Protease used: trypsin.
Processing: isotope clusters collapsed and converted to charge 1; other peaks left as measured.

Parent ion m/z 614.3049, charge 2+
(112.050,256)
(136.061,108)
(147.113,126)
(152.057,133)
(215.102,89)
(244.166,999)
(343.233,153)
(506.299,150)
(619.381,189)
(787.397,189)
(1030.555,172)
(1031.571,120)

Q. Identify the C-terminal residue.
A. K, lysine.

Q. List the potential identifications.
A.
1. VDS(ph)NIIYVPK: 99%

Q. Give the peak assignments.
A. 147.113 = y_1 | 215.102 = b_2 | 244.166 = y_2 | 343.233 = y_3 | 506.299 = y_4 | 619.381 = y_5 | 787.397 = b_7-H3PO4 | 1030.555 = y_9-H3PO4 | 1031.571 = y_9-H3PO4 isotope

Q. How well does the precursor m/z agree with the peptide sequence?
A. Calc. m/z 614.3047, error +0.4 ppm.

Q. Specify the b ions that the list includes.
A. b2.

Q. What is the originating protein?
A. Serine/threonine-protein kinase STK11 (A0A913X9K9), residues 58 to 67.